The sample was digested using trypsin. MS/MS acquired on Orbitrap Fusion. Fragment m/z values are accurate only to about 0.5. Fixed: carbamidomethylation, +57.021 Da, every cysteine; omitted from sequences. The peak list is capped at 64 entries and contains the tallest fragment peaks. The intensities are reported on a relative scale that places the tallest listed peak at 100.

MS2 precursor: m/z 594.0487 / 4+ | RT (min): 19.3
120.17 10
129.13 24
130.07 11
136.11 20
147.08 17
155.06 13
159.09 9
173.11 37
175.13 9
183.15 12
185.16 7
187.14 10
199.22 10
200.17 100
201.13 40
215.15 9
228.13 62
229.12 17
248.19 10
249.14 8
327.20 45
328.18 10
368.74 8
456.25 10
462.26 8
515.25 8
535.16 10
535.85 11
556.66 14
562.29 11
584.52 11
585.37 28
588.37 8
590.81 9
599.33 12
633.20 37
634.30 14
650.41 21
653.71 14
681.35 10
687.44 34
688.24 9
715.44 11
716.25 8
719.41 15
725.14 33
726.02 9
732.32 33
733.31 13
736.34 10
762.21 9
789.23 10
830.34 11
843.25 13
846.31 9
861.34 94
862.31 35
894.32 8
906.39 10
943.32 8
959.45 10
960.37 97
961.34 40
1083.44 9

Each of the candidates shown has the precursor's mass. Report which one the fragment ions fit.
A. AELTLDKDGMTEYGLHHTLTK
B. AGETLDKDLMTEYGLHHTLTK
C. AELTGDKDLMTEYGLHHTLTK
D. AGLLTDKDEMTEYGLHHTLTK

Answer: C
The number of matched b and y ions is 17 for A, 19 for B, 22 for C and 16 for D.

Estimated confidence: 99%
Peak identities: y1 = 147.08; y2 = 248.19; y4 = 462.26; y5 = 599.33; y6 = 736.34; y6++ = 368.74; y8 = 906.39; y11++ = 650.41; y15++ = 894.32; y19+++ = 725.14; b7 = 715.44; b8 = 830.34; b11++ = 588.37; y1-H2O = 129.13; b2-H2O = 183.15; a2 = 173.11; y18+++ or a7 = 687.44; immonium Y = 136.11